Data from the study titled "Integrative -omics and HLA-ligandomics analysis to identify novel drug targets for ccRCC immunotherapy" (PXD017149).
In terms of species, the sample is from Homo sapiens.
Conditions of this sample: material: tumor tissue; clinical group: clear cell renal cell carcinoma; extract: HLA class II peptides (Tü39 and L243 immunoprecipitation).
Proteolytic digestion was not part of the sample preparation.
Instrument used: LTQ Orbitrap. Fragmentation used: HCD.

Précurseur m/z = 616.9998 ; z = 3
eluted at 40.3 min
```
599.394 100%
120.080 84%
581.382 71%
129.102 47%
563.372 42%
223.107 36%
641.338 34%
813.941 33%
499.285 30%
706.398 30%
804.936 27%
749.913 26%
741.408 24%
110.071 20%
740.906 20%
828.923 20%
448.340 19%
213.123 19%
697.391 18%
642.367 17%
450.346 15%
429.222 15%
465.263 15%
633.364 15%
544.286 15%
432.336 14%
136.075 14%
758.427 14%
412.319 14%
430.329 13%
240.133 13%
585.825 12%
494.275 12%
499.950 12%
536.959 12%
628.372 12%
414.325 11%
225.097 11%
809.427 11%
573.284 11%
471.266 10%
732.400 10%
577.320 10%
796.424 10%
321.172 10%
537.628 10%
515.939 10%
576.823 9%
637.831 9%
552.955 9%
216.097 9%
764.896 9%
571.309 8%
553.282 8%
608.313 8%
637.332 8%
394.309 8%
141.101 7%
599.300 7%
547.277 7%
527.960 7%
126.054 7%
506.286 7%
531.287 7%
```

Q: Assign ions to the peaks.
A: F immonium (120.080) | y2 (223.107) | b13++ (813.941) | b11++ (706.398) | b13-H2O++ (804.936) | b12++ (749.913) | b12-H2O++ iso1 (741.408) | H immonium (110.071) | b12-H2O++ (740.906) | b11-H2O++ (697.391) | b10++ (642.367) | b10-H2O++ (633.364) | b2-H2O (240.133) | b9++ (585.825) | y12++ (732.400) | b9-H2O++ iso1 (577.320) | y13++ (796.424) | b9-H2O++ (576.823) | y13+++ (531.287)

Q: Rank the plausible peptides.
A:
  EKQHLRIQHLQSQFG (0.99)